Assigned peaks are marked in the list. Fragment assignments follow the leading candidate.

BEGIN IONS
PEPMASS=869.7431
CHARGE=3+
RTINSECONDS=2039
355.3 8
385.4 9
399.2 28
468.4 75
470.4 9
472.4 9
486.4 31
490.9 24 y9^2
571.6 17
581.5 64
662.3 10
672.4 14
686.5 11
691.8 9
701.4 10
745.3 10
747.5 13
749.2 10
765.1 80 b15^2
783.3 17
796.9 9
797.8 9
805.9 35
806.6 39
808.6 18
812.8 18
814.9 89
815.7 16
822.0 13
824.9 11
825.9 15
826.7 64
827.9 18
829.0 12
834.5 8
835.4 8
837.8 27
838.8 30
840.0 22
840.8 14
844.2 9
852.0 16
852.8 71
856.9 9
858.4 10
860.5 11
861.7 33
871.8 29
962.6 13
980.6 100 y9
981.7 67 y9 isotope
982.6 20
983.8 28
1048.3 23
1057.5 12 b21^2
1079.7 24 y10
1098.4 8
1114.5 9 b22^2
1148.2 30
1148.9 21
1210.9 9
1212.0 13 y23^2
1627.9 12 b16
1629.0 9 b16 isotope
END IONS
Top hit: NAGATVEGQNSEKIEVPTSEANM(+15.99)SK 90%
Theoretical neutral mass: 2606.2130 Da | Matched intensity: 23% | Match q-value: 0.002 | Precursor neutral mass: 2606.207 Da | Stretches of unproven order: N1-A2, G3-E15, P17-A21, M23-K25

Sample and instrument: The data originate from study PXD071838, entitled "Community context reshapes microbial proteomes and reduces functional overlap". The protease here was trypsin. Tandem mass spectra were obtained by CID. Fragments were measured at unit resolution, so match them within 0.5 m/z.